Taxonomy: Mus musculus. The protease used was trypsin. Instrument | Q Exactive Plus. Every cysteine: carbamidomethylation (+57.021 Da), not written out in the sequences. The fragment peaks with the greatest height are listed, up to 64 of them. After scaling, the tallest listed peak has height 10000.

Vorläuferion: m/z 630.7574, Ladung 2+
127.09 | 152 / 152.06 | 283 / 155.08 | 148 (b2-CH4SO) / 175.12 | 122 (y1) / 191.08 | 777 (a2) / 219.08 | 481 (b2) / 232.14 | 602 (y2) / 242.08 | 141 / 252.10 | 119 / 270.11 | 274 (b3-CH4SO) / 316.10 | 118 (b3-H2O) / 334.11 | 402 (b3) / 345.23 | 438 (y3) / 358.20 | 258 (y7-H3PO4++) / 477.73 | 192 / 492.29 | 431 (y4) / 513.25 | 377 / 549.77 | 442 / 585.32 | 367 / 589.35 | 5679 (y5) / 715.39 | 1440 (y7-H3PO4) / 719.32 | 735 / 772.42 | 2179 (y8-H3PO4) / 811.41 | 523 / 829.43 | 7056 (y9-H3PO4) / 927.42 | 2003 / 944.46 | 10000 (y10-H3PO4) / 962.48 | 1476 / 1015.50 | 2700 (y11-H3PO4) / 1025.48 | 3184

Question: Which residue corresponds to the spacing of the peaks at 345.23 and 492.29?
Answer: The gap comes to 147.06. The residue that fits is phenylalanine (F), residue mass 147.07.

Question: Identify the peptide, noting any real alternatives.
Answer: M(ox)ADGGGS(ph)PFLGR
Est. probability: 0.99
Lower-ranked matches: none in contention